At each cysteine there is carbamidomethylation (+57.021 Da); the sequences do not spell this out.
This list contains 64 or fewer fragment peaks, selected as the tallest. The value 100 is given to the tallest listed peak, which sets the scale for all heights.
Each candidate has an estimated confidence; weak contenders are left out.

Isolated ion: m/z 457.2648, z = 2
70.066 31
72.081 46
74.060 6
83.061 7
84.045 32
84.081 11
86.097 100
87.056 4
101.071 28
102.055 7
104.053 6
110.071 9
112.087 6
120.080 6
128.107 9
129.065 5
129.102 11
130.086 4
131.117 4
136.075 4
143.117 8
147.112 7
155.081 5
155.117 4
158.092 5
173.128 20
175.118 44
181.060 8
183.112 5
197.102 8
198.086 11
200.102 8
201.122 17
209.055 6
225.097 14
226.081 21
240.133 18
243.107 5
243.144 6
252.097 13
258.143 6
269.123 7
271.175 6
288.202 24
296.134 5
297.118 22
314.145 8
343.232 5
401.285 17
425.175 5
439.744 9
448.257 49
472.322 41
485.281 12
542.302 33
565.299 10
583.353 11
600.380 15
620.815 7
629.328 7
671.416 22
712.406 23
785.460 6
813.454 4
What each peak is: 175.118 (y1 +R), 288.202 (y2 +L), 401.285 (y3 +I), 472.322 (y4 +A), 600.380 (y5 +Q), 671.416 (y6 +A), 785.460 (y7 +N), 243.107 (b2 +QN), 314.145 (b3 +A), 158.092 (y1-17), 271.175 (y2-17), 583.353 (y5-17), 225.097 (b2-18), 226.081 (b2-17), 296.134 (b3-18), 297.118 (b3-17), 425.175 (b4-17), 101.071 (a1), 448.257 (precursor-18(2+)), 200.102 (int. AQ), 84.045 (immonium Q-17), 86.097 (immonium L/I), 87.056 (immonium N), 112.087 (immonium R-17)
First choice: QNAQAILR
Confidence in the match: near certain, 99%
Alternatives: none found
PTMs: none
Elemental formula: C38H68N14O12
Theoretical neutral mass: 912.5141 Da
Precursor error: +1.0 ppm
Intensity explained: 54%
Source protein: PARP catalytic domain-containing protein (A0A671XHZ7)
Protein positions: 39-46
Measured neutral mass: 912.515 Da
Stretches of unproven order: none

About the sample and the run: Sample from Sparus aurata. Experimental condition: material: skin mucus; treatment: hypoxia. The protease used was trypsin. Instrument: Q Exactive.